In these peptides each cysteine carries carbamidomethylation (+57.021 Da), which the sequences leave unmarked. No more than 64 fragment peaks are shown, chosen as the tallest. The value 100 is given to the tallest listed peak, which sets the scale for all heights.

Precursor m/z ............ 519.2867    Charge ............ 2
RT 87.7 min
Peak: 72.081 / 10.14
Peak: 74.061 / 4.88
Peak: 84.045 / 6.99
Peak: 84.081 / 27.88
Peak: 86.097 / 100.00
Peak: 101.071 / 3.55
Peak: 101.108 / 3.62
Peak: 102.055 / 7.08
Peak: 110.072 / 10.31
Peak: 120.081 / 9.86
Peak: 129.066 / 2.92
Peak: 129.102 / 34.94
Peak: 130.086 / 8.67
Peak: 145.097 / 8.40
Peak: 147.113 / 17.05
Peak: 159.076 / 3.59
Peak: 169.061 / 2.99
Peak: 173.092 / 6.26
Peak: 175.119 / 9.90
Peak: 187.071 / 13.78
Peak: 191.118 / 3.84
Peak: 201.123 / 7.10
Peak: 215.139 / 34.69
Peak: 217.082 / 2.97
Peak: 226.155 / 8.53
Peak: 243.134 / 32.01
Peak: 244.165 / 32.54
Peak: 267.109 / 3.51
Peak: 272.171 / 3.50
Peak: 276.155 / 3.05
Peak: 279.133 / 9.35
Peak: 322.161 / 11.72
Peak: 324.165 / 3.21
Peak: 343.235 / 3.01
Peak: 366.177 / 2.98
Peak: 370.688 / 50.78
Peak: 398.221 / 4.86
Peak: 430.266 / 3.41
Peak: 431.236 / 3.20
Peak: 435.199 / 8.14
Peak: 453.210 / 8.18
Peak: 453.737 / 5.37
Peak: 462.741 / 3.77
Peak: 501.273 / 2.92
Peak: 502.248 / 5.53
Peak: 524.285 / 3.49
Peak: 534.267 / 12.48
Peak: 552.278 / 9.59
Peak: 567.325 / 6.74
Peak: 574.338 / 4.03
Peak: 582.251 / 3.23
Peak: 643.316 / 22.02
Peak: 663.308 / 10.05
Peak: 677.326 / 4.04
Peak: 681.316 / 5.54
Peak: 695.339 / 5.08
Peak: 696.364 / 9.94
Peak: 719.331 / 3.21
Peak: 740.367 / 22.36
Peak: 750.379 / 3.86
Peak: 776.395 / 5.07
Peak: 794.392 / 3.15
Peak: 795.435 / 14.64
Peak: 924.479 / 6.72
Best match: IEVEHSVPK, uncertain, 50% or LEVEHSVPK, uncertain, 50%
The sequence fits with Ile and with Leu.
Observed mass: 1036.559 Da
Explained peaks (first sequence): 72.081 Imm-V | 84.045 Imm-E-H2O | 84.081 Imm-K-NH3 | 86.097 Imm-L/I | 101.108 Imm-K | 102.055 Imm-E | 110.072 Imm-H | 129.102 y1-H2O | 130.086 y1-NH3 | 147.113 y1 | 215.139 a2 | 226.155 y2-H2O | 243.134 b2 | 244.165 y2 | 267.109 int EH | 324.165 int HSV | 343.235 y3 | 366.177 int VEH | 398.221 y7++ | 430.266 y4 | 453.210 int VEHS | 453.737 y8-H2O++ | 462.741 y8++ | 567.325 y5 | 677.326 b6-H2O | 695.339 b6 | 696.364 y6 | 776.395 b7-H2O | 795.435 y7 | 924.479 y8

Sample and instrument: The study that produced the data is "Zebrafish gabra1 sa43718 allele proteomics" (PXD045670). The sample material stems from Danio rerio. Recorded for this sample: material: whole brain homogenate. Proteolysis was carried out with trypsin. The data come from Q Exactive.